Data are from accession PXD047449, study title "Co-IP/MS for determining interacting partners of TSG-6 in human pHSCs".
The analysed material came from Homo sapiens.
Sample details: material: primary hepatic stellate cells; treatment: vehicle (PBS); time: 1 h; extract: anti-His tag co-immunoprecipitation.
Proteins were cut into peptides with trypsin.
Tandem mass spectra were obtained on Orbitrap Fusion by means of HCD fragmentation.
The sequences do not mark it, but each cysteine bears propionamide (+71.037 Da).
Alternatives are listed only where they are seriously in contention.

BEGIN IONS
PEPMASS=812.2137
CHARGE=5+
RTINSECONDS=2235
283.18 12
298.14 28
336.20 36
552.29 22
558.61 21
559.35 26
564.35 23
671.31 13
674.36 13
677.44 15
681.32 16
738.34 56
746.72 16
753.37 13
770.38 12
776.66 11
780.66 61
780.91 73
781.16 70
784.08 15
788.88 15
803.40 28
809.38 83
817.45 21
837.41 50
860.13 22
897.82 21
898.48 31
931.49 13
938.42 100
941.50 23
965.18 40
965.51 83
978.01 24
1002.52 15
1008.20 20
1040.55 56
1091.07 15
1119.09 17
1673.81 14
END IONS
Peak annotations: 674.36 -> y6 | 803.40 -> y7 | 931.49 -> y8 | 1002.52 -> y9 | 552.29 -> y10++ | 753.37 -> y14++ | 788.88 -> y15++ | 1673.81 -> y16 | 837.41 -> y16++ | 558.61 -> y16+++ | 978.01 -> y19++ | 1119.09 -> y22++ | 784.08 -> y23+++ | 860.13 -> y25+++ | 897.82 -> y26+++ | 941.50 -> y27+++ | 965.18 -> y28+++ | 1008.20 -> y29+++ | 1040.55 -> y30+++ | 336.20 -> b3 | 681.32 -> b6 | 738.34 -> b7 | 809.38 -> b8 | 938.42 -> b9 | 283.18 -> internal GPK | 298.14 -> internal AEP | 671.31 -> internal PEAMLE | 965.51 -> y28+++ 13C
Top hit: VHVSEEGAEPEAMLEVLGPKPALPAGTEDTAKEDAANRK (prob. 99%)
Modifications: none | Chemical formula: C173H282N48O62S | Cleavages seen: 21 of 38 | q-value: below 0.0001 | Protein match: Gelsolin (GSN, Q3SX14) | Neutral mass: 4056.032 Da | Stretches of unproven order: V1-V3, S4-E6, E15-V16, G18-K20, P21-L23, G26-D29, D34-K39